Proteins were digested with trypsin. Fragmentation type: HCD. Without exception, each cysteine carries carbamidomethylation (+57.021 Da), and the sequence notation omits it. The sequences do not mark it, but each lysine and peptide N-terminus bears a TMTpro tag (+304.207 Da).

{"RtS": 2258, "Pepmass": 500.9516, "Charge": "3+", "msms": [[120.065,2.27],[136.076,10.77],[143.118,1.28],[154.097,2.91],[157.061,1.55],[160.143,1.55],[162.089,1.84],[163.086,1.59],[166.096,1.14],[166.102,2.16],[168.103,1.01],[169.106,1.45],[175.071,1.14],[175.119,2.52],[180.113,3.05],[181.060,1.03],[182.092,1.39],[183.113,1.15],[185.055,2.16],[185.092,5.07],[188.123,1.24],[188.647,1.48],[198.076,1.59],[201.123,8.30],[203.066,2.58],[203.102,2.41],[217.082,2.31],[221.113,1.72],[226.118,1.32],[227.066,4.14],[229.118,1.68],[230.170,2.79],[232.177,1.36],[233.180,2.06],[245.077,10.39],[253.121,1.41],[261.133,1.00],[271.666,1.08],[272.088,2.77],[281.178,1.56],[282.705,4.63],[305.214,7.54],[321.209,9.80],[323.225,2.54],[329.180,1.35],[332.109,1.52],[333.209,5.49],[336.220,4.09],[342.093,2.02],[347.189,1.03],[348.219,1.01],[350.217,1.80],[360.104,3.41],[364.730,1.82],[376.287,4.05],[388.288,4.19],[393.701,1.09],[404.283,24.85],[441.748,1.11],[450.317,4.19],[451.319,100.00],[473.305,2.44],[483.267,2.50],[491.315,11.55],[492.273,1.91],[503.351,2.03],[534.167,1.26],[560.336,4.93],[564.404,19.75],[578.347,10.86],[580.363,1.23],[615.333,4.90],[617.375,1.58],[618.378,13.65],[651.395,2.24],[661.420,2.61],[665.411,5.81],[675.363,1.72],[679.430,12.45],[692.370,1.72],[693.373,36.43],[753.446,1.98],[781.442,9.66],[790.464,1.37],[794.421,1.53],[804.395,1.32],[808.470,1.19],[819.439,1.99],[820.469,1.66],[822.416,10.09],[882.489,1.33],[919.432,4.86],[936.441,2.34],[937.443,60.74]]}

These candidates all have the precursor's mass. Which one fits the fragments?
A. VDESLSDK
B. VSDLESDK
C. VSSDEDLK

C.

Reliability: 99%
Fragment ions: {"int. SS-H2O": 157.061, "int. SS": 175.071, "int. SD-H2O": 185.055, "int. DL-CO": 201.123, "int. SD": 203.066, "int. DE-CO": 217.082, "int. DE-H2O": 227.066, "int. DL": 229.118, "int. DE": 245.077, "y2++": 282.705, "whole tag": 305.214, "int. SDE": 332.109, "int. DED-H2O": 342.093, "int. DED": 360.104, "a1+": 376.287, "b1+": 404.283, "y1+": 451.319, "b2-H2O+": 473.305, "b2+": 491.315, "b3-H2O+": 560.336, "y2+": 564.404, "b3+": 578.347, "y3-H2O+": 661.420, "b4-H2O+": 675.363, "y3+": 679.430, "b4+": 693.373, "y4-H2O+": 790.464, "a5+": 794.421, "y4+": 808.470, "b5+": 822.416, "b6-H2O+": 919.432, "b6+": 937.443}